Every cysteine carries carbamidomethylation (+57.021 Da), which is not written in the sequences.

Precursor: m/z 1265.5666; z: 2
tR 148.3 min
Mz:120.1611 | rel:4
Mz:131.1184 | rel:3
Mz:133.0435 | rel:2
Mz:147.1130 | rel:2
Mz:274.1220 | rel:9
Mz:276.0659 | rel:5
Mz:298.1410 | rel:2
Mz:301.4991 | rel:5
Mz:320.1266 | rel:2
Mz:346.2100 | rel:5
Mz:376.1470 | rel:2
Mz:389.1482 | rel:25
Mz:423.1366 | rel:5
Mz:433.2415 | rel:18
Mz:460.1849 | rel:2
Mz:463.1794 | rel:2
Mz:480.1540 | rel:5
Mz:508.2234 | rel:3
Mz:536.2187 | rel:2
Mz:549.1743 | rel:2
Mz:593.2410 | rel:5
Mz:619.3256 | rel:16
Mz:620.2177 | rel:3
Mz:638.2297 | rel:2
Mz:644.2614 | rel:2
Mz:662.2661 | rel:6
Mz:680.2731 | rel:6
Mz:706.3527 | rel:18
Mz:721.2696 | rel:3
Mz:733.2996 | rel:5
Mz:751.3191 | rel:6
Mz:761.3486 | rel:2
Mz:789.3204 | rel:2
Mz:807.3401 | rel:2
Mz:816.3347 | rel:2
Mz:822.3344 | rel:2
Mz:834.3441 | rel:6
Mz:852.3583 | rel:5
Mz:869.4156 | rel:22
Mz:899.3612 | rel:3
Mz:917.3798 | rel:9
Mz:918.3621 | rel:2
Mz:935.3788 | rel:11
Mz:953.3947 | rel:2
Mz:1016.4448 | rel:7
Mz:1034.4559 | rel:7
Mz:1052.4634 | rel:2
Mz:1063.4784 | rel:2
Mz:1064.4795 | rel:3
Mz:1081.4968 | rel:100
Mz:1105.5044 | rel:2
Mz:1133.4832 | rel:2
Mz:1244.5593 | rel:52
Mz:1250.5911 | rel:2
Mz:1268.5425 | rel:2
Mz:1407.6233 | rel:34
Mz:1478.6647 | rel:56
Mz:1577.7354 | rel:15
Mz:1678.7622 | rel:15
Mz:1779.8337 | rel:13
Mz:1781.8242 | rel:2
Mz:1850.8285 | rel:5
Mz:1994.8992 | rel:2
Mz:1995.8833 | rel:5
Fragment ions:
  147.1130 y1
  346.2100 y3
  433.2415 y4
  619.3256 y5
  706.3527 y6
  869.4156 y7
  1081.4968 y9
  1244.5593 y10
  1407.6233 y11
  1478.6647 y12
  1577.7354 y13
  1678.7622 y14
  1779.8337 y15
  1994.8992 y18
  274.1220 b2
  389.1482 b3
  536.2187 b4
  593.2410 b5
  680.2731 b6
  751.3191 b7
  852.3583 b8
  953.3947 b9
  1052.4634 b10
  1063.4784 y9-H2O
  1064.4795 y9-NH3
  662.2661 b6-H2O
  733.2996 b7-H2O
  834.3441 b8-H2O
  1034.4559 b10-H2O
  1105.5044 b11-H2O
  508.2234 a4
  276.0659 int CD
  320.1266 int DFG
  423.1366 int CDF
  463.1794 int PDYS
  480.1540 int CDFG
  133.0435 Imm-C(cam)
Candidates:
1. LCDFGSATTVAYYPDYSWSAQK - very high, 99%
Mods: only the fixed ones
Theoretical neutral mass: 2529.1158 Da
Explained intensity: 84%
Cleavages seen: 18 of 21
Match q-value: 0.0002
Protein match: Cyclin-G-associated kinase (GAK, A0A8V0YRN4)
Residues: 213-234
Species: Gallus gallus
Neutral mass: 2529.119 Da
Order not shown by the fragments: L1-C2, P14-D15, A20-Q21

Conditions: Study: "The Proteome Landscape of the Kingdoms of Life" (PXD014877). Experimental condition: organism: Gallus gallus; fraction: high-pH fraction 7. The peptides result from digestion with trypsin. Instrument: Q Exactive; fragmentation: HCD.